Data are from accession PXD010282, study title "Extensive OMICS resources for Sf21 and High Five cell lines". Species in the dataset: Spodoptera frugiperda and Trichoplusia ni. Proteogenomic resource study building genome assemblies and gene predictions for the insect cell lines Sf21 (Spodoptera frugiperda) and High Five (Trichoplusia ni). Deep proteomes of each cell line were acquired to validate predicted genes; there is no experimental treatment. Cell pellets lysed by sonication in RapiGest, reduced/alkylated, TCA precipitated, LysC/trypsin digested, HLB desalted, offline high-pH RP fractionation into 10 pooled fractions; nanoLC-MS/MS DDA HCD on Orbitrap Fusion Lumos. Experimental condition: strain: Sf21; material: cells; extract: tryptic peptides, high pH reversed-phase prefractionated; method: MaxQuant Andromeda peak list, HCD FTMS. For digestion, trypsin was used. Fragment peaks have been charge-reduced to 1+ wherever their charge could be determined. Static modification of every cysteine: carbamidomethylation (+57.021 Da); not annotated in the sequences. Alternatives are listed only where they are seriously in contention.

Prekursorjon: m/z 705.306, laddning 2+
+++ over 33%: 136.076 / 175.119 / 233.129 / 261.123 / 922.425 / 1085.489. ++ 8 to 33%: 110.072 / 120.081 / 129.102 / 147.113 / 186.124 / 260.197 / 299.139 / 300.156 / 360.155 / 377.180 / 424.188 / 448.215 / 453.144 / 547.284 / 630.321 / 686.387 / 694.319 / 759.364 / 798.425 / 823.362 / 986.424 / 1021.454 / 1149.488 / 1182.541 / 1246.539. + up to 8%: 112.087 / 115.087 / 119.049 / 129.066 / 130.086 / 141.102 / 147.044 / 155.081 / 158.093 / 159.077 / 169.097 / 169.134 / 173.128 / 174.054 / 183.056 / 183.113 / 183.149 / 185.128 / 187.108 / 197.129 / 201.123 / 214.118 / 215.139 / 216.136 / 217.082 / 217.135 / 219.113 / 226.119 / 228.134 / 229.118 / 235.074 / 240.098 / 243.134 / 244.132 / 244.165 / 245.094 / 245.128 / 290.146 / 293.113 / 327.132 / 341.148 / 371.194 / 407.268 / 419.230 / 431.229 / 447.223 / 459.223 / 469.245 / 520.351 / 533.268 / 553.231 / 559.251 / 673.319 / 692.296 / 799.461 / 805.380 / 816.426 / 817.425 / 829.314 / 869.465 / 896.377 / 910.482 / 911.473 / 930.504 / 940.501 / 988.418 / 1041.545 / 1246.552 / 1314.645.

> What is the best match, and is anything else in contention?
YPYYEM(+15.99)VASDR (confident, 99%)

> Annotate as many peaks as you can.
175.119 [y1], 290.146 [y2], 377.180 [y3], 448.215 [y4], 547.284 [y5], 694.319 [y6], 823.362 [y7], 986.424 [y8], 1149.488 [y9], 1246.539 [y10], 261.123 [b2], 424.188 [b3], 158.093 [y1-NH3], 360.155 [y3-NH3], 630.321 [y6-CH4SO], 759.364 [y7-CH4SO], 922.425 [y8-CH4SO], 1085.489 [y9-CH4SO], 1182.541 [y10-CH4SO], 233.129 [a2], 159.077 [int(AS)], 293.113 [int(YE)], 299.139 [int(YY-CO)], 327.132 [int(YY)], 553.231 [int(PYYE)], 112.087 [immonium R-NH3], 136.076 [immonium Y]

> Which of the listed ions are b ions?
b2 and b3.

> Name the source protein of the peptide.
Hypoxia up-regulated protein 1 (LOC126910758, A0A9R0DNN6, Spodoptera frugiperda), residues 114 to 124 (shared; other genes: 1).

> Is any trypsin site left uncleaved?
Missed sites: 0.

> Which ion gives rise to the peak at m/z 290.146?
At m/z 290.146: y2, corresponding to the last 2 residues (DR), charge 1+.